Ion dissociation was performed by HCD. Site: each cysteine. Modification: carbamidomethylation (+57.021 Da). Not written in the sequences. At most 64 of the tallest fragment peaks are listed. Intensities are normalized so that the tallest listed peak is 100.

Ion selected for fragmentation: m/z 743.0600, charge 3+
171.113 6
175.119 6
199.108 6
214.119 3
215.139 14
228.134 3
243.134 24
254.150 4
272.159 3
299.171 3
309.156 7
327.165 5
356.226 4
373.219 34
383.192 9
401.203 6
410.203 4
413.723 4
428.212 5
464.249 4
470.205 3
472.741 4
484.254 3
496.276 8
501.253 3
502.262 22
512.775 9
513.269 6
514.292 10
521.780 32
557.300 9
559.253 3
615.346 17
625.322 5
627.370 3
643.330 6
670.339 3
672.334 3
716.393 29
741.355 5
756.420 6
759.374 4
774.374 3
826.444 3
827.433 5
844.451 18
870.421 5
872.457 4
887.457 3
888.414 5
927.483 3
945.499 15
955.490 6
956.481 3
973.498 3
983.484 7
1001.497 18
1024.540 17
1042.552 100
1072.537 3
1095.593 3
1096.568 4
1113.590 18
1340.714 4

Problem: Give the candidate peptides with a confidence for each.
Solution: IELSALEMGGLAPTQTLEPTR (very strong, 99%)

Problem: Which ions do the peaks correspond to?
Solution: 171.113 int. GL, 175.119 y1, 199.108 int. PT, 215.139 a2, 228.134 int. GGL, 243.134 b2, 254.150 int. LSA-H2O, 272.159 int. LSA, 299.171 y5-H2O++, 309.156 int. PTQ-H2O, 327.165 int. PTQ, 373.219 y3, 401.203 int. ELSA, 413.723 y7-H2O++, 428.212 int. PTQT, 464.249 y8-H2O++, 484.254 y4-H2O, 496.276 b5-H2O, 502.262 y4, 512.775 y9-H2O++, 513.269 y9-NH3++, 514.292 b5, 521.780 y9++, 557.300 y10++, 615.346 y5, 627.370 b6, 670.339 int. PTQTLE, 716.393 y6, 756.420 b7, 826.444 y7-H2O, 827.433 y7-NH3, 844.451 y7, 887.457 b8, 927.483 y8-H2O, 945.499 y8, 973.498 a10, 983.484 b10-H2O, 1001.497 b10, 1024.540 y9-H2O, 1042.552 y9, 1096.568 b11-H2O, 1113.590 y10, 1340.714 y13

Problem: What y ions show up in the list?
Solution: y1, y3, y4, y5, y6, y7, y8, y9, y10 and y13.